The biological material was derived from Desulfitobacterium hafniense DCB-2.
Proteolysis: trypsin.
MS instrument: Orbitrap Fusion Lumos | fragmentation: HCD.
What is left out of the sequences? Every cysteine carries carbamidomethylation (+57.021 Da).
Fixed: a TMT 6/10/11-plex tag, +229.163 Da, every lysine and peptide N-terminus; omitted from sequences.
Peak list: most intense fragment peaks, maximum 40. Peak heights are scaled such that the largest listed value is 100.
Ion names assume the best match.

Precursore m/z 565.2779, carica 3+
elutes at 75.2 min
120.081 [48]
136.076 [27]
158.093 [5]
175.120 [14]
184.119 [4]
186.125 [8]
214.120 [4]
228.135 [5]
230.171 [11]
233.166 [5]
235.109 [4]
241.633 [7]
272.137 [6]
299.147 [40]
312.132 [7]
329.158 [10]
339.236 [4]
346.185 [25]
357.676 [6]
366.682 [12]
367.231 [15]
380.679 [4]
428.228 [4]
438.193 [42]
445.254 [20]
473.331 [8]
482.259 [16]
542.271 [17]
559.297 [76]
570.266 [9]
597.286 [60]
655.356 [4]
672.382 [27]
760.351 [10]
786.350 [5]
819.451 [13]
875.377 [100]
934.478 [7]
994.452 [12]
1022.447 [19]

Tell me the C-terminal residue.
Arginine, symbol R.

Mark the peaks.
175.120 = y1 +R; 346.185 = y3 +GN; 445.254 = y4 +V; 559.297 = y5 +N; 672.382 = y6 +I; 819.451 = y7 +F; 934.478 = y8 +D; 367.231 = b1 +H; 184.119 = b1(2+); 482.259 = b2 +D; 241.633 = b2(2+); 597.286 = b3 +D; 299.147 = b3(2+); 760.351 = b4 +Y; 380.679 = b4(2+); 875.377 = b5 +D; 438.193 = b5(2+); 1022.447 = b6 +F; 158.093 = y1-17; 272.137 = y2-17; 329.158 = y3-17; 428.228 = y4-17; 542.271 = y5-17; 655.356 = y6-17; 339.236 = a1; 994.452 = a6; 186.125 = int NV-28; 214.120 = int NV; 228.135 = int IN; 120.081 = Imm-F; 136.076 = Imm-Y; 230.171 = intact tag

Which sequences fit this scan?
{"HDDYDFINVGNR": 0.99}

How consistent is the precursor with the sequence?
Error in ppm: +3.5 (calculated m/z 565.2759).

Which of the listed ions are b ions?
b1, b2, b3, b4, b5 and b6.

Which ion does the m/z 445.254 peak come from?
m/z: 445.254 | Ion: y4 | Description: the last 4 residues (VGNR), charge 1+

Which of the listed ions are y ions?
y1, y3, y4, y5, y6, y7 and y8.